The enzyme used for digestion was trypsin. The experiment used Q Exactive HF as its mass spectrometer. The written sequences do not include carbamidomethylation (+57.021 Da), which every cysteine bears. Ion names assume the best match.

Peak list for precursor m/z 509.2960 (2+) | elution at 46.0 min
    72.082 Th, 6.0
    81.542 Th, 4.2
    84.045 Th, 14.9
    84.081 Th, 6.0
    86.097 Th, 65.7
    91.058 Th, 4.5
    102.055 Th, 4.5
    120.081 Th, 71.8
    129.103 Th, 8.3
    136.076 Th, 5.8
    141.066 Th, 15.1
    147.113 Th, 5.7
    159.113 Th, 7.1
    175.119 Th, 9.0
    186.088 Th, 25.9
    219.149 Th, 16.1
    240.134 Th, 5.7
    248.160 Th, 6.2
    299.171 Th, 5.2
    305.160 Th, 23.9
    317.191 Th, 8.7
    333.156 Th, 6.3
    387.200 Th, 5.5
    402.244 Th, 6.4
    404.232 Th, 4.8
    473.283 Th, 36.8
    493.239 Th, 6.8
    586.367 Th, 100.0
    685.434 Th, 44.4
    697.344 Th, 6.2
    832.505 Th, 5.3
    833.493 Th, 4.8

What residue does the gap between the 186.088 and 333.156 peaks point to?
Delta = 147.068; match: phenylalanine (F) (residue mass 147.068).

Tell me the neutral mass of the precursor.
Computed: 1016.577 Da. Method: (m/z − 1.00728) × 2.

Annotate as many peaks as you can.
- 175.119: y1+ +R
- 402.244: y3+ +NI
- 473.283: y4+ +A
- 586.367: y5+ +L
- 685.434: y6+ +V
- 832.505: y7+ +F
- 186.088: b3+ +GGA
- 333.156: b4+ +F
- 305.160: a4+
- 299.171: internal LAN
- 72.082: V immonium
- 86.097: L/I immonium
- 120.081: F immonium

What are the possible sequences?
GGAFVLANIR
Conf.: 99%

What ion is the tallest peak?
The annotation at m/z 586.367 is y5+, which stands for the last 5 residues (LANIR), charge 1+.

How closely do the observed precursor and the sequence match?
That is an error of +0.7 ppm, since the calculated m/z is 509.2956.

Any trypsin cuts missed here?
None.